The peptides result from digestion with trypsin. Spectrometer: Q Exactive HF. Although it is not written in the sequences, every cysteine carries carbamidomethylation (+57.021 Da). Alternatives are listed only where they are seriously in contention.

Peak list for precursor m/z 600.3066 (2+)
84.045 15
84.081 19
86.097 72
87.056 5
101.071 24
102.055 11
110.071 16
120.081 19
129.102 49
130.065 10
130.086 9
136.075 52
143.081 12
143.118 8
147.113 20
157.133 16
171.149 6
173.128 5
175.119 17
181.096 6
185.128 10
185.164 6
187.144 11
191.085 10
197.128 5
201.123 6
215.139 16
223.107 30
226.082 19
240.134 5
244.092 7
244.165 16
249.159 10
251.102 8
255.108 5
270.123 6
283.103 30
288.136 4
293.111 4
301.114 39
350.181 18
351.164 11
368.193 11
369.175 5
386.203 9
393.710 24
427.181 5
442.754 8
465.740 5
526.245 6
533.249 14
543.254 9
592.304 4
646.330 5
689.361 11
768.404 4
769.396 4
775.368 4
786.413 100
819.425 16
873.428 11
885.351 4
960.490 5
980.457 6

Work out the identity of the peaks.
- y7, 786.413
- immonium L/I, 86.097
- y1-H2O, 129.102
- b3, 301.114
- b3-H2O, 283.103
- y7²⁺, 393.710
- y1, 147.113
- immonium F, 120.081
- immonium K-NH3, 84.081
- b2-H2O, 226.082
- y2, 244.165
- immonium E-H2O, 84.045
- a1, 102.055
- y6, 689.361
- internal-PPFSN, 543.254
- y1-NH3, 130.086
- b2, 244.092
- immonium N, 87.056
- y7-H2O, 768.404
- y5, 592.304

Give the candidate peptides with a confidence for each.
ENGIPPFSNPK, firm

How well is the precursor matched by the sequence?
Calculation gives m/z 600.3064, hence an error of +0.3 ppm.

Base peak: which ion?
The peak at m/z 786.413 is the ion y7, which here means the last 7 residues (PPFSNPK), charge 1+.

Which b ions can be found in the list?
b2 and b3.